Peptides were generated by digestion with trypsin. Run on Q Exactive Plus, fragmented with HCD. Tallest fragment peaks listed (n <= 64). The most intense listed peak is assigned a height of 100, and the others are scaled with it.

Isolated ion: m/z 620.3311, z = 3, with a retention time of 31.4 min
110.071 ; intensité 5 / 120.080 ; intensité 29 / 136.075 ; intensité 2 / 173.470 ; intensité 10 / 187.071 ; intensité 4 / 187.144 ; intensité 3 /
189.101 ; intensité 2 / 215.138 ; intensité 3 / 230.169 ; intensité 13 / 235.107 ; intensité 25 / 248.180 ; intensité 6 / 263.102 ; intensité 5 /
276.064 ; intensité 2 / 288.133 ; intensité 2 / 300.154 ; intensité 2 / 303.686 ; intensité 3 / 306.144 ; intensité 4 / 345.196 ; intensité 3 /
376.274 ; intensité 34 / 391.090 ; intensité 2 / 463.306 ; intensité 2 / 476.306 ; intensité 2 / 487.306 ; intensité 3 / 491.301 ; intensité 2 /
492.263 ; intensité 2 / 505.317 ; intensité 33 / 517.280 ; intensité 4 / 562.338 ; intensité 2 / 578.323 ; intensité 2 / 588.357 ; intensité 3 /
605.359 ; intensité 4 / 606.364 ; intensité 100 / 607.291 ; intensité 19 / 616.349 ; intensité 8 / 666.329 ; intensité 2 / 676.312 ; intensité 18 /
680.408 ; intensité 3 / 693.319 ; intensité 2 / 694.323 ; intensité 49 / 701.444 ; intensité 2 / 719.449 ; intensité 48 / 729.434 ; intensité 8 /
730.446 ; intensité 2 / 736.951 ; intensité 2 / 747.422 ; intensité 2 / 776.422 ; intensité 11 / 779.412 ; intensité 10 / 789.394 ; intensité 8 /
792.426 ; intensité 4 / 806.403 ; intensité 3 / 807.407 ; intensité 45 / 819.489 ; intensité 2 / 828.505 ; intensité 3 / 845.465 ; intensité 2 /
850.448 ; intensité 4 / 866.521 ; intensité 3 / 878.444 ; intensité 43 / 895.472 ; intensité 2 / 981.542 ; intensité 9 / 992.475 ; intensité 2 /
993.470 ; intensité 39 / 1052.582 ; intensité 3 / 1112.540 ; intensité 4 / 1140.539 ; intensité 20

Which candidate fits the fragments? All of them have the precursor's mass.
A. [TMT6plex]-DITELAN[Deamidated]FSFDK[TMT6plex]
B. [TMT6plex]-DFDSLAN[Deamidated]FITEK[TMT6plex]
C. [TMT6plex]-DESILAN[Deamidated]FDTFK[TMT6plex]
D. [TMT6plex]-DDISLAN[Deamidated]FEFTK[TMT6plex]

Answer: B
Matched b and y fragment ions: 3 for A, 16 for B, 2 for C and 2 for D.

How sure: 99%
Fragment matches: 376.274 = y1 | 505.317 = y2 | 606.364 = y3 | 303.686 = y3 2+ | 719.449 = y4 | 866.521 = y5 | 981.542 = y6 | 1052.582 = y7 | 345.196 = b1 | 492.263 = b2 | 607.291 = b3 | 694.323 = b4 | 807.407 = b5 | 878.444 = b6 | 993.470 = b7 | 1140.539 = b8 | 487.306 = y2-H2O | 588.357 = y3-H2O | 701.444 = y4-H2O | 676.312 = b4-H2O | 789.394 = b5-H2O | 666.329 = a4 | 779.412 = a5 | 850.448 = a6 | 1112.540 = a8 | 187.071 = AN[Deamidated] internal | 187.144 = IT-CO internal | 215.138 = IT internal | 235.107 = FD-CO internal | 263.102 = FD internal | 300.154 = LAN[Deamidated] internal | 120.080 = imm(F) | 230.169 = intact tag